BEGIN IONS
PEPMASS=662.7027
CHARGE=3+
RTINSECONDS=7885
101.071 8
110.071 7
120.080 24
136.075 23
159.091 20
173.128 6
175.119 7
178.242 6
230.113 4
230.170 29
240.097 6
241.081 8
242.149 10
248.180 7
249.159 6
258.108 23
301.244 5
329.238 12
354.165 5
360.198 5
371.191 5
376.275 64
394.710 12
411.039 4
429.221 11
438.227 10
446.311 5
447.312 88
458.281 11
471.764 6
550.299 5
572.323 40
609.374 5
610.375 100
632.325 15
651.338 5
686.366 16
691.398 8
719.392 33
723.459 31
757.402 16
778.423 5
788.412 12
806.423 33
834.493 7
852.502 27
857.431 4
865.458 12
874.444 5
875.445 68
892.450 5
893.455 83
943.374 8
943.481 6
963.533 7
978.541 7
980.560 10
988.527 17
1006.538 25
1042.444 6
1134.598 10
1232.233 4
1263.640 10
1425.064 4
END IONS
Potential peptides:
  [TMT6plex]-VENFSSIQELYAK[TMT6plex] (very strong)
Modified residues: a TMT 6/10/11-plex tag on the N-terminus and a TMT 6/10/11-plex tag on K13 | Elemental formula: C85[13C]8H146N18[15N]2O27 | Precursor mass error: -0.6 ppm | Cleavages seen: 12 of 12 | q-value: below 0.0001 | Protein: PDZ domain-containing protein (GIPC2, A0ABI7XIZ9) | Location: 57-69 | Protein's organism: Felis catus | Neutral mass: 1985.086 Da | Residues whose order the peaks leave open: none
Labelled peaks:
Q immonium: 101.071
F immonium: 120.080
Y immonium: 136.075
int(QE-CO): 230.113
intact tag: 230.170
int(QE-H2O): 240.097
int(IQ): 242.149
int(QE): 258.108
a1: 301.244
b1: 329.238
int(IQE): 371.191
y1: 376.275
y2: 447.312
b2: 458.281
b3: 572.323
y3: 610.375
a4: 691.398
b4: 719.392
y4: 723.459
b5-H2O: 788.412
b5: 806.423
y5-H2O: 834.493
y5: 852.502
a6: 865.458
b6-H2O: 875.445
b6: 893.455
y6-NH3: 963.533
a7: 978.541
y6: 980.560
b7-H2O: 988.527
b7: 1006.538
b8: 1134.598
b9: 1263.640

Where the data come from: Source organism: Felis catus. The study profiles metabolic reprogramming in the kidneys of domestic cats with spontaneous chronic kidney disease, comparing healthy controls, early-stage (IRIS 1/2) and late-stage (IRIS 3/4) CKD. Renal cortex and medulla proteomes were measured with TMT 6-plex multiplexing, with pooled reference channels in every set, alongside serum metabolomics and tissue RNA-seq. Experimental condition: material: kidney cortex. Protease: trypsin. What were the spectra measured on? Orbitrap Fusion Lumos.